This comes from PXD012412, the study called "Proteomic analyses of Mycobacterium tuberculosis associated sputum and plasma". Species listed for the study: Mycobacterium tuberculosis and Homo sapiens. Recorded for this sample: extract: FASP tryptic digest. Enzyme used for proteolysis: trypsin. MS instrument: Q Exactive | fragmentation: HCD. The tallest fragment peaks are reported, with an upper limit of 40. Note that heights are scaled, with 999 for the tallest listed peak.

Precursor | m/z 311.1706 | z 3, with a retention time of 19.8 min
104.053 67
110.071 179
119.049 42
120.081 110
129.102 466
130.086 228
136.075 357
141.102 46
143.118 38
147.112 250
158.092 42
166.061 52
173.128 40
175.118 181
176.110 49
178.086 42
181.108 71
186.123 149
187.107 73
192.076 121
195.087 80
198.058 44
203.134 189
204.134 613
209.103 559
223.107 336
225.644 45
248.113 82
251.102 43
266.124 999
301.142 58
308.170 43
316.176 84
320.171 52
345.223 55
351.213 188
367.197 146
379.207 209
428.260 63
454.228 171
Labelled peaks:
  147.112 y1 +K
  204.134 y2 +G
  367.197 y3 +Y
  454.228 y4 +S
  209.103 b2 +AH
  266.124 b3 +G
  379.207 b4 +I
  129.102 y1-H2O
  130.086 y1-NH3
  186.123 y2-H2O
  187.107 y2-NH3
  248.113 b3-H2O
  181.108 a2
  351.213 a4
  195.087 int HG
  223.107 int SY-CO
  251.102 int SY
  308.170 int HGI
  110.071 imm(H)
  136.075 imm(Y)
Match: AHGIVSYGK
Assignment confidence: 99%
Modifications: none; Elemental formula: C42H66N12O12; Calculated monoisotopic mass: 930.4923 Da; Explained intensity: 79%; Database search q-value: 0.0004; From protein: Cathepsin G (CTSG, P08311); Location: 211-219; Protein's organism: Homo sapiens; Neutral mass: 930.490 Da; Cleavage: one end was not made by the enzyme; Order not fixed by the main ion series: A1-H2